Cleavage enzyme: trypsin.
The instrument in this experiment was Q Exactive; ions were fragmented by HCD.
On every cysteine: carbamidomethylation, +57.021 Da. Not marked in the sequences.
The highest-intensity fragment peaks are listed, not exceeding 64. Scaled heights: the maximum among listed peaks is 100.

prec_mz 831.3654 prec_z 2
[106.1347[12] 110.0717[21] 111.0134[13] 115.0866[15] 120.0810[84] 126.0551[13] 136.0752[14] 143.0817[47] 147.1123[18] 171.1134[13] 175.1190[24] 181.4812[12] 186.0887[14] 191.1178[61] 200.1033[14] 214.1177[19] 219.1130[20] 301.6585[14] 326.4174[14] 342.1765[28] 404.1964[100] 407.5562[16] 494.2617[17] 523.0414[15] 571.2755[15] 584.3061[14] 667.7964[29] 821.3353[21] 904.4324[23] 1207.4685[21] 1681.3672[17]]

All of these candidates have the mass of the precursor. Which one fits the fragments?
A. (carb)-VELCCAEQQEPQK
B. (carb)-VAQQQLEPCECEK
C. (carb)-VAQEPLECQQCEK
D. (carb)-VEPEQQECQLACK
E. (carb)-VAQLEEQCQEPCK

E, (carb)-VAQLEEQCQEPCK. Matched ions (b and y): 2 for A, 4 for B, 4 for C, 2 for D and 8 for E.

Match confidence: strong
Peak annotations: a1+ = 115.0866, b1+ = 143.0817, y1+ = 147.1123, b2+ = 214.1177, b3+ = 342.1765, y3+ = 404.1964, b5+ = 584.3061, y6+ = 821.3353, y9+ = 1207.4685